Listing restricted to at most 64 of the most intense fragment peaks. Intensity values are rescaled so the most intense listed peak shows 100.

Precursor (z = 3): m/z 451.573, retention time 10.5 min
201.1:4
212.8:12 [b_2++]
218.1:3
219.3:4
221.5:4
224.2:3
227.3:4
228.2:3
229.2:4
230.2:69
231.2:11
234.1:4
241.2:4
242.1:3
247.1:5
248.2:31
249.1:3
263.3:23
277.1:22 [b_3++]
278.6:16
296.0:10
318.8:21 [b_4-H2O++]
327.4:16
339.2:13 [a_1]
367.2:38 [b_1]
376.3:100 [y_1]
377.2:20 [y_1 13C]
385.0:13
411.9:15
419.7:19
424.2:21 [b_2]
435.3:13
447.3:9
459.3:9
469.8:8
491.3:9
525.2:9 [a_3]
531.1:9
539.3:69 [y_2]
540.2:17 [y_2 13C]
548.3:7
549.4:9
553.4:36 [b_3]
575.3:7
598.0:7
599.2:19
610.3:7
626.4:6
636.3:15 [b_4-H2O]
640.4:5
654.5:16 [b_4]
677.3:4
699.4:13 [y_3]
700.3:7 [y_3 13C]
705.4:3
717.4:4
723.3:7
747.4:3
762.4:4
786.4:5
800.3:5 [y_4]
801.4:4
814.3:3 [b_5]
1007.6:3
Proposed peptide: (tmt)-HGETC(cam)YK(tmt)
Est. probability: 0.99
Theoretical neutral mass: 1351.6960 Da; Matched intensity: 50%; Bonds covered: 6 of 6; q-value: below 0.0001; From protein: Lymphocyte antigen 75 (Ly75, Q60767); Protein's organism: Mus musculus; Measured neutral mass: 1351.697 Da; Residues whose order the peaks leave open: none

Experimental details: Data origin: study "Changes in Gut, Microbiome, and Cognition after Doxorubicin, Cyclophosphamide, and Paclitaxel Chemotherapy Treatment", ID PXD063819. Taxonomy: Mus musculus. Protein reduced, alkylated, chloroform/methanol extracted, trypsin digested, TMT 10-plex labelled and pooled; high-pH reversed-phase fractionation into 18 super-fractions; nanoLC C18 on Orbitrap Eclipse with SPS-MS3 reporter quantification. enzyme=trypsin. MS/MS acquired on Orbitrap Eclipse. Expect fragment mass errors of up to 0.5 m/z.